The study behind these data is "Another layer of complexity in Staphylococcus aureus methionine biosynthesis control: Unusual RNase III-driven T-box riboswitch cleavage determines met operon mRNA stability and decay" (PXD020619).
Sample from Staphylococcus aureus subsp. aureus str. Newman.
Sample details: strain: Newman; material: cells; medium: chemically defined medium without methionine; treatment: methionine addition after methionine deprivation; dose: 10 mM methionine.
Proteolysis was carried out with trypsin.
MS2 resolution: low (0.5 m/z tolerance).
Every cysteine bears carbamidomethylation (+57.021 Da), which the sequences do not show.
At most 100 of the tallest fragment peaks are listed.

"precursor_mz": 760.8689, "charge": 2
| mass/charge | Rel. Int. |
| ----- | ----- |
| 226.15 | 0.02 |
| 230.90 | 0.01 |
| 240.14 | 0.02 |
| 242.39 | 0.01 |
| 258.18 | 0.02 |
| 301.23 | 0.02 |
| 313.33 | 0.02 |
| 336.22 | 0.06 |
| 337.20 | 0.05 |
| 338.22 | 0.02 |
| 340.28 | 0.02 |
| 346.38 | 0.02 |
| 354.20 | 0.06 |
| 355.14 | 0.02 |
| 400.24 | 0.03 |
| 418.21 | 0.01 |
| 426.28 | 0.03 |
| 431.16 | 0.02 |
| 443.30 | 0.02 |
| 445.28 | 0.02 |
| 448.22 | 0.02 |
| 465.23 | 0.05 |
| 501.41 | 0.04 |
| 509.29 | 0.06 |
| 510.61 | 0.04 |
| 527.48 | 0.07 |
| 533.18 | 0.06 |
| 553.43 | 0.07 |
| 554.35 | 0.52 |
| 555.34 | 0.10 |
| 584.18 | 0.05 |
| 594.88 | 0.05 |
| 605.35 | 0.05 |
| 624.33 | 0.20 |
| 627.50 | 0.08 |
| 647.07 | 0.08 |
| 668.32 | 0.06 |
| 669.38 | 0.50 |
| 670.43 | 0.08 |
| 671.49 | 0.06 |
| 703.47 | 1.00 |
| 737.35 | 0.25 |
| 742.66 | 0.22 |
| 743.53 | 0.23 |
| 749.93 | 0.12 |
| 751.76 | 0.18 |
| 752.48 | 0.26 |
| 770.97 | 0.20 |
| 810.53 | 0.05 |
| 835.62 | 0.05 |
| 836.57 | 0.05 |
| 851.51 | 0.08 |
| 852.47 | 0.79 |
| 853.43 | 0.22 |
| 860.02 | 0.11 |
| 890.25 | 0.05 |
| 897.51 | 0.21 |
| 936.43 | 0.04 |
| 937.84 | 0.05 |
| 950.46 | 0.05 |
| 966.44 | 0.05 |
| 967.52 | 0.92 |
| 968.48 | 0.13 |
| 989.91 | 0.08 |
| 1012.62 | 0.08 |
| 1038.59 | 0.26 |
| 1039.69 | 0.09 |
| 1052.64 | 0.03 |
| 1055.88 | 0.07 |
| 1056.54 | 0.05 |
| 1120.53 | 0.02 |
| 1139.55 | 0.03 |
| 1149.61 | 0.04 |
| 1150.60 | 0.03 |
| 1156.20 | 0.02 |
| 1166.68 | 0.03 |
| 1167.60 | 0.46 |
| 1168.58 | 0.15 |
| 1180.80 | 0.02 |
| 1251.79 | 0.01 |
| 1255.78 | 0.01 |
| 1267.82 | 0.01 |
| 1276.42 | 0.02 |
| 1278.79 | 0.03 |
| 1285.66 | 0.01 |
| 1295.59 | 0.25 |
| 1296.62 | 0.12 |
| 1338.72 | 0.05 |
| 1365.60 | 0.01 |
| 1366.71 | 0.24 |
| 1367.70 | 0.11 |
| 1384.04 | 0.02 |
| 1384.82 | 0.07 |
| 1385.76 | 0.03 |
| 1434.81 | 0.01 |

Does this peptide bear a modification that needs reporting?
Affirmative: a heavy SILAC label on R4 and a heavy SILAC label on K13.

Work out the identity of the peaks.
354.20 -> y3 +QAK[Label:13C(6)15N(2)], 554.35 -> y5 +AE, 669.38 -> y6 +D, 897.51 -> y8 +ID, 1012.62 -> y9 +D, 647.07 -> y11²⁺ +NR[Label:13C(6)15N(4)], 703.47 -> y12²⁺ +I, 509.29 -> b4, 624.33 -> b5 +D, 737.35 -> b6 +I, 852.47 -> b7 +D, 967.52 -> b8 +D, 1038.59 -> b9 +A, 1167.60 -> b10 +E, 1295.59 -> b11 +Q, 1366.71 -> b12 +A, 336.22 -> y3-H2O, 465.23 -> y4-H2O, 950.46 -> b8-NH3, 1149.61 -> b10-H2O, 1139.55 -> a10, 1338.72 -> a12, 751.76 -> prec-H2O²⁺, 355.14 -> y3+i, 555.34 -> y5+i, 670.43 -> y6+i, 853.43 -> b7+i, 968.48 -> b8+i, 1039.69 -> b9+i, 1168.58 -> b10+i, 1296.62 -> b11+i, 1367.70 -> b12+i

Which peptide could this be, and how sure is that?
DINR[Label:13C(6)15N(4)]DIDDAEQAK[Label:13C(6)15N(2)]
Est. probability: 0.99
Not ruled out: nothing close